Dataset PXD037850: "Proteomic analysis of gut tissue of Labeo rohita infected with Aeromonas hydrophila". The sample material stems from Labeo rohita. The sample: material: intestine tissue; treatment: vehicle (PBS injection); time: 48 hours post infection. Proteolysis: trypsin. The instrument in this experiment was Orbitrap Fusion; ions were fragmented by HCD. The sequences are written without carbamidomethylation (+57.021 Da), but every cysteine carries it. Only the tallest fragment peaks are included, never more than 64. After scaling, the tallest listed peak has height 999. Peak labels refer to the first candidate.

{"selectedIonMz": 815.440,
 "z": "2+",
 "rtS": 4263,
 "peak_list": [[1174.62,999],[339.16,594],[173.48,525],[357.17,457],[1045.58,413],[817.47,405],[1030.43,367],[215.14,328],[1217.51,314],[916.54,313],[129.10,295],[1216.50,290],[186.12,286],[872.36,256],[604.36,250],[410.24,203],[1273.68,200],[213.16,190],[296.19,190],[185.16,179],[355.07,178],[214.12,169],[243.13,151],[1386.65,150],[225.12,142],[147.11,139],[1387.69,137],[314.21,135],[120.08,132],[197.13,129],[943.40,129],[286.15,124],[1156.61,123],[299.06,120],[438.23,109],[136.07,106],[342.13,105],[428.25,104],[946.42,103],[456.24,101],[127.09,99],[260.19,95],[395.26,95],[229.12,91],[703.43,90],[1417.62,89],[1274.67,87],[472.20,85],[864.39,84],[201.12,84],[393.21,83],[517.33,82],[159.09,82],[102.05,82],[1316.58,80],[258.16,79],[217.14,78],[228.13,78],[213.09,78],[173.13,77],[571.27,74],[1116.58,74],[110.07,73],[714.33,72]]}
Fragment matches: [(147.11, "y1"), (260.19, "y2"), (517.33, "y5"), (604.36, "y6"), (703.43, "y7"), (817.47, "y8"), (916.54, "y9"), (1045.58, "y10"), (1174.62, "y11"), (1273.68, "y12"), (243.13, "b2"), (357.17, "b3"), (456.24, "b4"), (714.33, "b6"), (129.10, "y1-H2O"), (1156.61, "y11-H2O"), (225.12, "b2-H2O"), (339.16, "b3-H2O"), (438.23, "b4-H2O"), (102.05, "a1"), (215.14, "a2"), (428.25, "a4"), (185.16, "VL-CO internal"), (186.12, "NV-CO internal"), (201.12, "VE-CO internal"), (213.16, "VL internal"), (214.12, "NV internal"), (228.13, "LN internal"), (229.12, "VE internal"), (472.20, "NVEE internal")]
Sequence: ELNVEEVNVSSAVLK (99%)
Mods: none
Theoretical neutral mass: 1628.8621 Da
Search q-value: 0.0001
Organism: Labeo rohita